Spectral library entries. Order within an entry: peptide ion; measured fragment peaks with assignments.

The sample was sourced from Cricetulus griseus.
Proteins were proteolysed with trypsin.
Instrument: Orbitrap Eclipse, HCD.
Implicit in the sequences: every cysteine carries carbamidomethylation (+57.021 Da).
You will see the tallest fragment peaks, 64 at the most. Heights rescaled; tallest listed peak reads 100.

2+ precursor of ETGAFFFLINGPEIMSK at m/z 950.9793
159.092, 22;
175.119, 12;
195.077, 11;
226.118, 14;
230.112, 10 [TGA internal];
234.145, 21 [y2];
235.144, 26;
238.119, 9;
263.138, 29;
267.149, 26 [FF-CO internal];
270.108, 17 [b3-H2O];
288.120, 13 [b3];
295.143, 32 [FF internal];
313.151, 20;
339.207, 9;
341.143, 33 [b4-H2O];
359.158, 24 [b4];
365.183, 40 [y3];
378.176, 9;
408.227, 17 [FFL internal];
410.207, 22;
442.209, 14 [FFF internal];
461.201, 16;
478.269, 13 [y4];
488.211, 39 [b5-H2O];
506.226, 20 [b5];
516.329, 11;
524.249, 13;
529.268, 10;
558.286, 15;
607.285, 12;
619.308, 12;
635.276, 37 [b6-H2O];
653.303, 18 [b6];
704.364, 24 [y6];
737.825, 24;
761.381, 57 [y7];
766.378, 11;
782.341, 17 [b7-H2O];
783.382, 10;
800.360, 10 [b7];
834.410, 9;
858.407, 10 [y8-NH3];
875.426, 93 [y8];
882.460, 10;
895.431, 12 [b8-H2O];
913.448, 10 [b8];
921.424, 9;
945.435, 12;
988.512, 79 [y9];
997.494, 11;
1084.537, 16;
1101.593, 66 [y10];
1102.576, 24;
1114.559, 58;
1115.568, 100;
1229.615, 21;
1230.598, 34;
1248.656, 85 [y11];
1343.674, 18;
1395.730, 59 [y12];
1474.647, 18;
1490.735, 11;
1542.787, 34 [y13]
Confidence in the match: very high